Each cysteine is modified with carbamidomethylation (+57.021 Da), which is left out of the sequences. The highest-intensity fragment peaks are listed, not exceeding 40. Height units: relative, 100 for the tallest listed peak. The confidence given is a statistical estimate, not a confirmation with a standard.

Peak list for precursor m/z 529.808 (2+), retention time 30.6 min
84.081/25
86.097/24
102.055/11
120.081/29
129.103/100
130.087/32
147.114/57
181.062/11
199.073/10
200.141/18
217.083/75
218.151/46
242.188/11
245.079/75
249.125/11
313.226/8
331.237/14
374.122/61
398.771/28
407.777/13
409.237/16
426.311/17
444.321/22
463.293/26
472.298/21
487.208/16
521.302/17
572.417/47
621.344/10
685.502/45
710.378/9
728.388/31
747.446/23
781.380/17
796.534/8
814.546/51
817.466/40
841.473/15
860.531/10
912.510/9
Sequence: DEEIKLIAK, 99%
Modifications: none; Formula: C47H83N11O16; Monoisotopic mass: 1057.6019 Da; Neutral mass: 1057.601 Da; Residues whose order the peaks leave open: none
Peaks accounted for: 147.114 -> y1; 218.151 -> y2; 331.237 -> y3; 444.321 -> y4; 572.417 -> y5; 685.502 -> y6; 814.546 -> y7; 407.777 -> y7++; 472.298 -> y8++; 245.079 -> b2; 374.122 -> b3; 487.208 -> b4; 728.388 -> b6; 841.473 -> b7; 912.510 -> b8; 129.103 -> y1-H2O; 130.087 -> y1-NH3; 200.141 -> y2-H2O; 313.226 -> y3-H2O; 426.311 -> y4-H2O; 796.534 -> y7-H2O; 398.771 -> y7-H2O++; 463.293 -> y8-H2O++; 710.378 -> b6-H2O; 217.083 -> a2; 521.302 -> precursor-NH3++; 242.188 -> internal-IK; 84.081 -> immonium K-NH3; 86.097 -> immonium L/I; 102.055 -> immonium E

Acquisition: The analysed material came from Prevotella intermedia ATCC 25611 = DSM 20706. Sample details: strain: ATCC 25611. Digestion: trypsin. Recorded on Orbitrap Fusion Lumos.